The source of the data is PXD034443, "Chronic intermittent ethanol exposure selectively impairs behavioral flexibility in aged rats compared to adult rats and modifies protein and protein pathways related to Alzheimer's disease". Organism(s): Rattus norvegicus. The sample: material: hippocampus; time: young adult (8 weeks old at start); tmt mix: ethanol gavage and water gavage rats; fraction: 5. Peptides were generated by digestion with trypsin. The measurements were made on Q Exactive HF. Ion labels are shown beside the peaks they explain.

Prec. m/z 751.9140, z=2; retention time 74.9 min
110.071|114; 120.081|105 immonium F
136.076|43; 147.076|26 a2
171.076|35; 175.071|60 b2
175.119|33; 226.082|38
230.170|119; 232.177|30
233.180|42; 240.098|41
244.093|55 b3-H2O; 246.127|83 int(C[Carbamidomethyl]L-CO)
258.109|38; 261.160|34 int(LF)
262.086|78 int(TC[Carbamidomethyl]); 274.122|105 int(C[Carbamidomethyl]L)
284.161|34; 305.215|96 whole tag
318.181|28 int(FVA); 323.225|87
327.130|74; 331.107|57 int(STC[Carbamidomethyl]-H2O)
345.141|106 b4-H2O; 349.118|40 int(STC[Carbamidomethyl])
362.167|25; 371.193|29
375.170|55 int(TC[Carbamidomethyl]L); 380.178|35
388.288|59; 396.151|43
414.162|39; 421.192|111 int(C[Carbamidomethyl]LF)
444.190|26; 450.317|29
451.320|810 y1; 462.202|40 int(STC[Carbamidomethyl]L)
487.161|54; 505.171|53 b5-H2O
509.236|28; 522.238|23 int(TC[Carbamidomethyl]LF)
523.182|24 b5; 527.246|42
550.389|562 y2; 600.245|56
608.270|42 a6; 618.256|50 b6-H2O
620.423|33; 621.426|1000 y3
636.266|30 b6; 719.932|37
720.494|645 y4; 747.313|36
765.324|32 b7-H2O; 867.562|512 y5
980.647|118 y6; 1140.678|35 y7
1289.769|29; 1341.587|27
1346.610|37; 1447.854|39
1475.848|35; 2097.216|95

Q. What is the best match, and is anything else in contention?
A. SSSTC[Carbamidomethyl]LFVAVK[TMTpro]
Confidence: 0.99